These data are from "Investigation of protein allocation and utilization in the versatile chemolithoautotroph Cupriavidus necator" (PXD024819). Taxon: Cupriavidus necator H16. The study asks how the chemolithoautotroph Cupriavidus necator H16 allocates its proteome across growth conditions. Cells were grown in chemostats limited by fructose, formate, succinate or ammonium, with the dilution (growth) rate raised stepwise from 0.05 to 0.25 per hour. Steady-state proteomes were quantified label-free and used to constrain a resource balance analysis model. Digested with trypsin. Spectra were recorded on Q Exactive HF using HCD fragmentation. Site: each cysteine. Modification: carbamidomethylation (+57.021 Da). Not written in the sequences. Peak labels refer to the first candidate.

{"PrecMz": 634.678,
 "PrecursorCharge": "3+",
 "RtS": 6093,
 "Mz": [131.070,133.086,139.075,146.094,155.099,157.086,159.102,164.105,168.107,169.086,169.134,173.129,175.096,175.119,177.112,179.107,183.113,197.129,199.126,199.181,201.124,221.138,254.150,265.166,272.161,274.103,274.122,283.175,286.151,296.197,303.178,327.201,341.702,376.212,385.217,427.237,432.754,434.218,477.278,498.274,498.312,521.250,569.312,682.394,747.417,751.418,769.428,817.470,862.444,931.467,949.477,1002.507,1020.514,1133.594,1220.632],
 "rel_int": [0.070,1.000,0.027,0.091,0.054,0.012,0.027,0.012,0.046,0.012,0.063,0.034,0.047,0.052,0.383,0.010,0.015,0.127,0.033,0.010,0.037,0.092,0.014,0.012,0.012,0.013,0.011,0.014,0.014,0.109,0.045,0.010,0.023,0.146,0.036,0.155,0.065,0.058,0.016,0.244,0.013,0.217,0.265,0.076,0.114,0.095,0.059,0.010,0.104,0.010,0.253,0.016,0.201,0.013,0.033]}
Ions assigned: 175.119 (y1); 303.178 (y2); 434.218 (y3); 521.250 (y4); 747.417 (y6); 862.444 (y7); 949.477 (y8); 1020.514 (y9); 1133.594 (y10); 1220.632 (y11); 197.129 (b2); 296.197 (b3); 427.237 (b4); 498.274 (b5); 569.312 (b6); 682.394 (b7); 769.428 (b8); 286.151 (y2-NH3); 931.467 (y8-H2O); 1002.507 (y9-H2O); 751.418 (b8-H2O); 169.134 (a2); 173.129 (internal IS-CO); 183.113 (internal IS-H2O); 201.124 (internal IS); 254.150 (internal AIS-H2O); 272.161 (internal AIS); 274.103 (internal ASD); 274.122 (internal MAA)
Rank 1: (+26)-VAVMAAISIASDLLSMQR [90%]
PTMs: an acetaldehyde adduct on the N-terminus
Calculated monoisotopic mass: 1901.0114 Da
Intensity explained: 52%
Bond coverage: 15 of 17
Source protein: Cell division protein ZapA (H16_A2974, Q0K7H1)
Protein positions: 53-70
Protein's organism: Cupriavidus necator